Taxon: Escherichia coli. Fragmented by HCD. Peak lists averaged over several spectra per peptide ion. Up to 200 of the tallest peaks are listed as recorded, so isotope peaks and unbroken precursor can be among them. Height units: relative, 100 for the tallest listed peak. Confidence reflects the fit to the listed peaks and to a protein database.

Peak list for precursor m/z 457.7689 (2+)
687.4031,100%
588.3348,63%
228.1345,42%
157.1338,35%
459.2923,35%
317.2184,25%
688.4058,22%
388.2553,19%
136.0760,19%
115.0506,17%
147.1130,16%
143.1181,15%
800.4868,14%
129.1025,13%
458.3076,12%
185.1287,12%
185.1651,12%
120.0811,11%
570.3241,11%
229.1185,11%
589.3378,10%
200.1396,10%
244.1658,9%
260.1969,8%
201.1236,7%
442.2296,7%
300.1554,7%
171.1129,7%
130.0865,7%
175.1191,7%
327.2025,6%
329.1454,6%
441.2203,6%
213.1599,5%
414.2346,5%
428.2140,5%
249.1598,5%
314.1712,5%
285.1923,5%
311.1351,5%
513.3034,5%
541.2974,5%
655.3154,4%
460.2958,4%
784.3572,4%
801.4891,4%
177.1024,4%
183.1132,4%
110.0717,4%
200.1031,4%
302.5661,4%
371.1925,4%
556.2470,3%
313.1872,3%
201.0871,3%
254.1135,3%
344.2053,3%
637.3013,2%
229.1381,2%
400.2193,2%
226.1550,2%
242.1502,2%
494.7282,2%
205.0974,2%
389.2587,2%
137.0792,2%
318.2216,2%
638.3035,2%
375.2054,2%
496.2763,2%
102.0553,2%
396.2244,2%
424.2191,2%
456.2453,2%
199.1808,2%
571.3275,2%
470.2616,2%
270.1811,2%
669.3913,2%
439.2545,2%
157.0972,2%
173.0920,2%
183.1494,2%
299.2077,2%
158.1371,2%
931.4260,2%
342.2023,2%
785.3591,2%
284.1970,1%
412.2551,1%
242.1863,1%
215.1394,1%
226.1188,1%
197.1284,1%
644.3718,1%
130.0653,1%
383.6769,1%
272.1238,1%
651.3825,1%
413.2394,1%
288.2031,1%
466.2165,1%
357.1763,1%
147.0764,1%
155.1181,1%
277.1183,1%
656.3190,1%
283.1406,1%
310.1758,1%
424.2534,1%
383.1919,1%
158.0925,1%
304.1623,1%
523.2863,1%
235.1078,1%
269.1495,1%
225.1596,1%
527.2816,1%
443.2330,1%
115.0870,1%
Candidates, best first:
* [+43.0058]-AIVEAAGLK (confident, 99%)
Modified residues: carbamylation on the N-terminus
Elemental formula: C40H71N11O13
Theoretical neutral mass: 913.5233 Da
Residues the ladder does not order: E4-A5
Peaks accounted for: 147.11 y1+, 260.20 y2+, 317.22 y3+, 388.26 y4+, 588.33 y6+, 687.40 y7+, 344.21 y7++, 800.49 y8+, 115.05 b1+, 228.13 b2+, 327.20 b3+, 527.28 b5+, 129.10 y1-H2O+, 130.09 y1-NH3+, 242.19 y2-H2O+, 570.32 y6-H2O+, 669.39 y7-H2O+, 200.14 a2+, 299.21 a3+, 143.12 internal GL-CO, 171.11 internal GL, 173.09 internal EA-CO, 185.17 internal IV-CO, 200.10 internal AAG, 201.09 internal EA, 201.12 internal VE-CO, 213.16 internal IV, 229.12 internal VE, 242.15 internal AGL, 254.11 internal EAA-H2O, 272.12 internal EAA, 300.16 internal VEA, 313.19 internal AAGL, 329.15 internal EAAG, 342.20 internal IVE, 371.19 internal VEAA, 413.24 internal IVEA, 102.06 imm. E, 229.14 b2+ M+1, 318.22 y3+ M+1, 389.26 y4+ M+1, 571.33 y6-H2O+ M+1, 589.34 y6+ M+1, 688.41 y7+ M+1, 801.49 y8+ M+1